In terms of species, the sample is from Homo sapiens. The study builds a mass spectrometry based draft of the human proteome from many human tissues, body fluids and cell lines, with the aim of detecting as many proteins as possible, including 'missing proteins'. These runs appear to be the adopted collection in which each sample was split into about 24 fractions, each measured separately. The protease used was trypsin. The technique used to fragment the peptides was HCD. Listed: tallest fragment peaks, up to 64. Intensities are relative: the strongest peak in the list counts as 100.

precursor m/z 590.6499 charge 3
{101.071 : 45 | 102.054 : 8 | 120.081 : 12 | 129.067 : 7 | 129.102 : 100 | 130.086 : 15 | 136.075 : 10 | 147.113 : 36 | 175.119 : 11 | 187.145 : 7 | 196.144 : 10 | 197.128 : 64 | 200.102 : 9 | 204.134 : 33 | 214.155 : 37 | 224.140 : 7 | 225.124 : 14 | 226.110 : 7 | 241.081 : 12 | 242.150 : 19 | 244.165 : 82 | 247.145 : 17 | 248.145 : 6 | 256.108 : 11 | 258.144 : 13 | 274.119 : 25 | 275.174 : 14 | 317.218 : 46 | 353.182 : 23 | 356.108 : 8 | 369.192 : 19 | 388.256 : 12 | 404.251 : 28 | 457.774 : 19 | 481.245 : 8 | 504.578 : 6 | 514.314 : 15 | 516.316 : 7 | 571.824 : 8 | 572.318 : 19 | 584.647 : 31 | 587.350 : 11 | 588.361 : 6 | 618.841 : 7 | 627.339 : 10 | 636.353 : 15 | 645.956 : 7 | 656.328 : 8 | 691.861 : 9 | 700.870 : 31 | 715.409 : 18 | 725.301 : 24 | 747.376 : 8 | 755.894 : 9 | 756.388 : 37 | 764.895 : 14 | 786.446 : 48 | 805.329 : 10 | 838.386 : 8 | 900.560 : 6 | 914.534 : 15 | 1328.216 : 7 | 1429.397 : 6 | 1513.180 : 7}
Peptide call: QLQEEDLKAQAQLQK
Estimated confidence: 0.99
PTMs: none
Elemental formula: C75H128N22O27
Calculated monoisotopic mass: 1768.9319 Da
Precursor error: -2.3 ppm
Matched intensity: 57%
Protein match: Coiled-coil domain-containing protein 50 (CCDC50, Q8IVM0)
Taxon: Homo sapiens
Residues whose order the peaks leave open: Q1-L2
Ions assigned: 147.113 -> y1+, 275.174 -> y2+, 388.256 -> y3+, 516.316 -> y4+, 587.350 -> y5+, 715.409 -> y6+, 786.446 -> y7+, 914.534 -> y8+, 457.774 -> y8++, 514.314 -> y9++, 571.824 -> y10++, 636.353 -> y11++, 700.870 -> y12++, 764.895 -> y13++, 242.150 -> b2+, 691.861 -> b12++, 129.102 -> y1-H2O+, 130.086 -> y1-NH3+, 258.144 -> y2-NH3+, 627.339 -> y11-H2O++, 755.894 -> y13-H2O++, 756.388 -> y13-NH3++, 224.140 -> b2-H2O+, 225.124 -> b2-NH3+, 353.182 -> b3-NH3+, 481.245 -> b4-H2O+, 725.301 -> b6-H2O+, 838.386 -> b7-H2O+, 101.071 -> a1+, 214.155 -> a2+, 584.647 -> precursor-H2O+++, 200.102 -> int AQ, 102.054 -> imm E